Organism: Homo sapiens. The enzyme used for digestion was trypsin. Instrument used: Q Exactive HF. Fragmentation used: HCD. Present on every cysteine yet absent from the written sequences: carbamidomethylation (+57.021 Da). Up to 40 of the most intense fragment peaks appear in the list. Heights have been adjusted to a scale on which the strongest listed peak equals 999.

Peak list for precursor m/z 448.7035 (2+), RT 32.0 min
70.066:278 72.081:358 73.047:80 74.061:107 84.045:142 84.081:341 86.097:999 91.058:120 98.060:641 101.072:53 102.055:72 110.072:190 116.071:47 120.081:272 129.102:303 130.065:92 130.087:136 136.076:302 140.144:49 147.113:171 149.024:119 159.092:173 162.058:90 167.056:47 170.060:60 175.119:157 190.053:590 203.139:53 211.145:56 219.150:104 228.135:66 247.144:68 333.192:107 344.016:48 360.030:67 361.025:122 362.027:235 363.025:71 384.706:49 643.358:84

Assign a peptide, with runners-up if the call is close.
[Acetyl]-M[Oxidation]VGAM[Oxidation]WK (0.95)

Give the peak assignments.
190.053 b1
72.081 immonium V
84.081 immonium K-NH3
129.102 y1-H2O
159.092 immonium W
147.113 y1
130.087 y1-NH3
333.192 y2
162.058 a1
643.358 y6-CH4SO
228.135 internal-VGA

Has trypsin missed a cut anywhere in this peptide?
No, none.

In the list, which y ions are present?
y1 and y2.